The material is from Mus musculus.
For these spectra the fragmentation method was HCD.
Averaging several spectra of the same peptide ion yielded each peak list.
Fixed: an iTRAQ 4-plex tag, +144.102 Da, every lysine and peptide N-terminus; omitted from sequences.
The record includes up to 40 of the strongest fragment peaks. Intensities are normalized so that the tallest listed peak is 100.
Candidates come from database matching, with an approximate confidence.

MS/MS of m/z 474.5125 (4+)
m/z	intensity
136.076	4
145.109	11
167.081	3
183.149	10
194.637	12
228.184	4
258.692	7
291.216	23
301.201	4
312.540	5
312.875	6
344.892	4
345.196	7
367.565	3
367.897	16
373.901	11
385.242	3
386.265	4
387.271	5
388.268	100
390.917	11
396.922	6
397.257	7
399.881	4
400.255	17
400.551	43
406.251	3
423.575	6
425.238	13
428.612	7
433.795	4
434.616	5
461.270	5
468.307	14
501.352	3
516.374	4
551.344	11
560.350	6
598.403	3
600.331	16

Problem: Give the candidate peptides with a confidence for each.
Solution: VKPPRS[+79.9663]PS[+79.9663]PLPK
Confidence in the match: 0.99

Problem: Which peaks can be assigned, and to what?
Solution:
| m/z | ion |
|---|---|
| 145.109 | tag ion |
| 194.637 | y2++ |
| 258.692 | b2++ |
| 291.216 | y1 |
| 345.196 | b6+++ |
| 388.268 | y2 |
| 433.795 | b5++ |
| 468.307 | b6-H3PO4++ |
| 501.352 | y3 |
| 516.374 | b2 |
| 598.403 | y4 |
| 600.331 | b8-H3PO4++ |

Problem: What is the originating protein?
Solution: Receptor-transporting protein 4 (Rtp4, Q9ER80), residues 174 to 185.

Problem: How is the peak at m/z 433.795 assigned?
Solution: m/z 433.795: b5++, the first 5 residues (VKPPR), charge 2+.

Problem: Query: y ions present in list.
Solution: y1, y2, y3 and y4.

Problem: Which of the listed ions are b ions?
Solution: b2, b5 and b6.